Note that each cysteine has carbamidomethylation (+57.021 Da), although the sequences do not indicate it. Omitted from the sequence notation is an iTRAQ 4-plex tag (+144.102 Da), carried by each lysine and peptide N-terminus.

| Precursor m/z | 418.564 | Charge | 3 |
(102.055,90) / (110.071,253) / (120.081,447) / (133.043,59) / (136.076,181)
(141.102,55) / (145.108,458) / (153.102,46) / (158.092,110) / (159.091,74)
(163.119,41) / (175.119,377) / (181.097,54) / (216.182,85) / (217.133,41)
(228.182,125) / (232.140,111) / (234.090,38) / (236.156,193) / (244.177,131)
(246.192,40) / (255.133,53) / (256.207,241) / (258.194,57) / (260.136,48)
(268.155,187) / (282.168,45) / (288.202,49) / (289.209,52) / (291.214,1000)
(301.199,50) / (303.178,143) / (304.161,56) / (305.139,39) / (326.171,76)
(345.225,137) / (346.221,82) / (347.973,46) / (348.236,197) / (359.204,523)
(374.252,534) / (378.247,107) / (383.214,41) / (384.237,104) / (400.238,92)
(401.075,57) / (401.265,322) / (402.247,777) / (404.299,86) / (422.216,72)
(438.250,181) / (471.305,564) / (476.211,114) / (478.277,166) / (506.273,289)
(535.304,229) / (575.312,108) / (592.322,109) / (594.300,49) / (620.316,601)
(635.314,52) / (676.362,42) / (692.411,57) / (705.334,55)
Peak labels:
120.081  immonium F
145.108  tag ion
216.182  a1
236.156  y3-CH4SO++
244.177  b1
268.155  y3++
291.214  y1
359.204  b2
374.252  y2-CH4SO
438.250  y2
471.305  y3-CH4SO
476.211  internal DFNV
478.277  a3
506.273  b3
535.304  y3
592.322  a4
620.316  b4
Proposed peptides:
- VDFNVPM(+15.99)K (0.99)
Backbone bonds with an ion: 7 of 7
Observed mass: 1252.670 Da
Order not shown by the fragments: none

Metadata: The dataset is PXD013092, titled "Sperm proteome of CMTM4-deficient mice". The material is from Mus musculus. Recorded for this sample: material: sperm; itraq mix: Cmtm4 knockout and wild type. Peptides were produced with trypsin as the protease. Acquired on Q Exactive.